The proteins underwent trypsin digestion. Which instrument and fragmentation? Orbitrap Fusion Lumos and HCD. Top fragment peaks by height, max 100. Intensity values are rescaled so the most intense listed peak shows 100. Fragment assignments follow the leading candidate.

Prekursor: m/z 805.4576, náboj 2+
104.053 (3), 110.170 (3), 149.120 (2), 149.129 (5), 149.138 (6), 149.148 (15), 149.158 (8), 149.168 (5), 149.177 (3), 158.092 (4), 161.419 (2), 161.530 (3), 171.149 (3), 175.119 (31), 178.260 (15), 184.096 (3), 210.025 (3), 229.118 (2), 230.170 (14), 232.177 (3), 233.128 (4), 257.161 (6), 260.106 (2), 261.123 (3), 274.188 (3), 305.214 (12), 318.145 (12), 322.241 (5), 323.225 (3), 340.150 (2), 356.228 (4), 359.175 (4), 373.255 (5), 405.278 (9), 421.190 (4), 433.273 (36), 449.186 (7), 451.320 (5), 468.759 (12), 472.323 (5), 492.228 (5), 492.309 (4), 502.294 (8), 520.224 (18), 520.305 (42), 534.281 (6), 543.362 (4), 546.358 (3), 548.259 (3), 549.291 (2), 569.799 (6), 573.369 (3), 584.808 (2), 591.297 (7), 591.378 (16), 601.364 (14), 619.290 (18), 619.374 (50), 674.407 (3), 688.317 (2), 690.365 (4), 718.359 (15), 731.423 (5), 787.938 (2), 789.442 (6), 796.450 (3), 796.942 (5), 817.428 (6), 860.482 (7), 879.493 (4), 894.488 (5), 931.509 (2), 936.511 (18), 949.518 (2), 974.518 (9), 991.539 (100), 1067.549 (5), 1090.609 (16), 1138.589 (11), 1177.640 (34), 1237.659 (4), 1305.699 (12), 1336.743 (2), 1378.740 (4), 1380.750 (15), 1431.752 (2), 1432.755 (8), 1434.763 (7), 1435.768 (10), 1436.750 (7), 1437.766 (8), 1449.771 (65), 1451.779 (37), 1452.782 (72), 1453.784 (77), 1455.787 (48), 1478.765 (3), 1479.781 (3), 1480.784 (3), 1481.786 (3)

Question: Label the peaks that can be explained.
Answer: {"y1 +R": 175.119, "y2 +V": 274.188, "y3 +V": 373.255, "y4 +V": 472.323, "y5 +A": 543.362, "y6 +M": 674.407, "y7 +G": 731.423, "y8 +Y": 894.488, "y9 +P": 991.539, "y10 +V": 1090.609, "y11 +S": 1177.640, "b1 +[TMTpro]-Q": 433.273, "b2 +S": 520.305, "b3 +V": 619.374, "b5 +PY": 879.493, "b6 +G": 936.511, "b7 +M": 1067.549, "b8 +A": 1138.589, "b9 +V": 1237.659, "y1-NH3": 158.092, "y2-NH3": 257.161, "y3-NH3": 356.228, "y9-NH3": 974.518, "b2-H2O": 502.294, "b3-H2O": 601.364, "a1": 405.278, "a2": 492.309, "a3": 591.378, "precursor-H2O 2+": 796.450, "precursor-NH3 2+": 796.942, "internal PY-CO": 233.128, "internal GMA": 260.106, "internal PY": 261.123, "internal PYG": 318.145, "internal GMAV": 359.175, "internal PYGM": 449.186, "internal PYGMA": 520.224, "internal PYGMAV": 619.290, "imm. M": 104.053, "tag ion": 305.214}

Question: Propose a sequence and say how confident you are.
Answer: [TMTpro]-QSVPYGMAVVVR (99%)